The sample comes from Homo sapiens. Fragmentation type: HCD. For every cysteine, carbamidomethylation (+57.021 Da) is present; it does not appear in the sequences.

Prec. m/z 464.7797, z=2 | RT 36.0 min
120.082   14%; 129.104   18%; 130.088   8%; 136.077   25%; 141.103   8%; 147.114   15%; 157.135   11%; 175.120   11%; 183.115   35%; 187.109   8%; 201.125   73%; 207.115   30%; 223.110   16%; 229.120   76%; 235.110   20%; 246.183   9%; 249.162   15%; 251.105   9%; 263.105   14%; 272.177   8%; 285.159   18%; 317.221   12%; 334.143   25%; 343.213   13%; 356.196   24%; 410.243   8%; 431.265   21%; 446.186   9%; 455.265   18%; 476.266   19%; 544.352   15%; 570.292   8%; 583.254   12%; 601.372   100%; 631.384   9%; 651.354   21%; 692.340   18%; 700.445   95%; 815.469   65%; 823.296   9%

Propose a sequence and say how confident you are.
LDVGINAVK (prob. 99%)

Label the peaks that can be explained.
[(147.11, "y1"), (246.18, "y2"), (317.22, "y3"), (431.27, "y4"), (544.35, "y5"), (601.37, "y6"), (700.45, "y7"), (815.47, "y8"), (229.12, "b2"), (129.10, "y1-H2O"), (130.09, "y1-NH3"), (201.13, "a2"), (285.16, "internal GIN"), (356.20, "internal GINA")]